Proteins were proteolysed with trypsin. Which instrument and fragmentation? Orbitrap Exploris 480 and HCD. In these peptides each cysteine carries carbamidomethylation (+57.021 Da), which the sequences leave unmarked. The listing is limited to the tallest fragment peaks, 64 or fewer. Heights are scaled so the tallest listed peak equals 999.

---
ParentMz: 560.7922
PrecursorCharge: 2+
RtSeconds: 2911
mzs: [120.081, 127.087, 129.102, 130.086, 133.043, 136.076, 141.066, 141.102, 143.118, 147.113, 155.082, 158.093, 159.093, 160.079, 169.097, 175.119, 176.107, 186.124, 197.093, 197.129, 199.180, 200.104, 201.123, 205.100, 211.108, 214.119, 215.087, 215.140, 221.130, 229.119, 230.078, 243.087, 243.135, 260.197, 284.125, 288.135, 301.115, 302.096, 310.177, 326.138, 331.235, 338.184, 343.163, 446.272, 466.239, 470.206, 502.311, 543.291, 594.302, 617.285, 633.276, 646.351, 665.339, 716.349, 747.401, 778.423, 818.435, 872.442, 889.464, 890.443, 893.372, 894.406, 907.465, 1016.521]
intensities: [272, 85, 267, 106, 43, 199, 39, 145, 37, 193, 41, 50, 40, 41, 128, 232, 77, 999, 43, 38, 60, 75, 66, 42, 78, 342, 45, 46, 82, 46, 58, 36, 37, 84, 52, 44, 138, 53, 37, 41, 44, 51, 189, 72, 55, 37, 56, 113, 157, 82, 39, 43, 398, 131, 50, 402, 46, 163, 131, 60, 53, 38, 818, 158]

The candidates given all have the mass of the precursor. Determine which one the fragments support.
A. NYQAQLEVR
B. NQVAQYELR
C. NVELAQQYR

C, i.e. NVELAQQYR.

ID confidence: 99%
Peak labels: 186.124 is a2, 907.465 is y7, 778.423 is y6, 665.339 is y5, 214.119 is b2, 175.119 is y1, 136.076 is Y immonium, 343.163 is b3, 594.302 is y4, 889.464 is y7-H2O, 211.108 is internal VE-H2O, 200.104 is internal AQ, 201.123 is internal VE-CO, 890.443 is y7-NH3, 466.239 is y3, 338.184 is y2, 158.093 is y1-NH3, 229.119 is internal VE, 215.140 is internal EL-CO, 197.093 is b2-NH3, 326.138 is b3-NH3, 243.135 is internal EL